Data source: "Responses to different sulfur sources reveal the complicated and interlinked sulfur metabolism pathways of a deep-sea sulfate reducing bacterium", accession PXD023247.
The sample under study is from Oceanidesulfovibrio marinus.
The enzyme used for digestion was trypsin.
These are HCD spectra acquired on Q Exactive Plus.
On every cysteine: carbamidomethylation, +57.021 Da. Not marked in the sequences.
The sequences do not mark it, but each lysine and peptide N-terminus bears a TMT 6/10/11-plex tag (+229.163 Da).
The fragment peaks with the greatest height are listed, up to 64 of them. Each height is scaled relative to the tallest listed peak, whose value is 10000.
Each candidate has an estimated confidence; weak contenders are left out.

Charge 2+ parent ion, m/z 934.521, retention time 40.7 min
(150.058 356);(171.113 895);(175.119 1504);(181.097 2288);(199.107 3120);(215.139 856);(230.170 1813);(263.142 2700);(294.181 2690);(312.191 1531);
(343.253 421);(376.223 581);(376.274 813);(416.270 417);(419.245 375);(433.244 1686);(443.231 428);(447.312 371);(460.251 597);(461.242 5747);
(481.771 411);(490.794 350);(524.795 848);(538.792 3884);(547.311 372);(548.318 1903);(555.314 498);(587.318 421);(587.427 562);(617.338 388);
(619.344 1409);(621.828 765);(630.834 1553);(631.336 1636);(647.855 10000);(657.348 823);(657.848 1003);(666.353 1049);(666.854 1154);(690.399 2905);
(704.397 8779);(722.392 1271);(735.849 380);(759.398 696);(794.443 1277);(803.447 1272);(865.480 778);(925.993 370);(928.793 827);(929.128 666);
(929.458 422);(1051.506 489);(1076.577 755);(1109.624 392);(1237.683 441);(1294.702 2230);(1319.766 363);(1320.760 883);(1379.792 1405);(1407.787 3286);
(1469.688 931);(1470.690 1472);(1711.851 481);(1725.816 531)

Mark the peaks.
150.058 (y1 +M), 263.142 (y2 +I), 461.242 (y4 +PT), 587.427 (b1 +K), 1109.624 (b5), 1237.683 (b6 +Q), 619.344 (b6++), 1294.702 (b7 +G), 647.855 (b7++), 1407.787 (b8 +I), 704.397 (b8++), 803.447 (b10++ +PT), 443.231 (y4-H2O), 794.443 (b10-H2O++), 1379.792 (a8), 925.993 (precursor-NH3++), 171.113 (int GI), 181.097 (int PT-H2O), 199.107 (int PT), 215.139 (int TI), 294.181 (int IPT-H2O), 312.191 (int IPT), 230.170 (tag ion)

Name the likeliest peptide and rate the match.
- KYTEEQGIPTIM [near certain]

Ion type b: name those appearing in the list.
b1, b5, b6, b7, b8 and b10.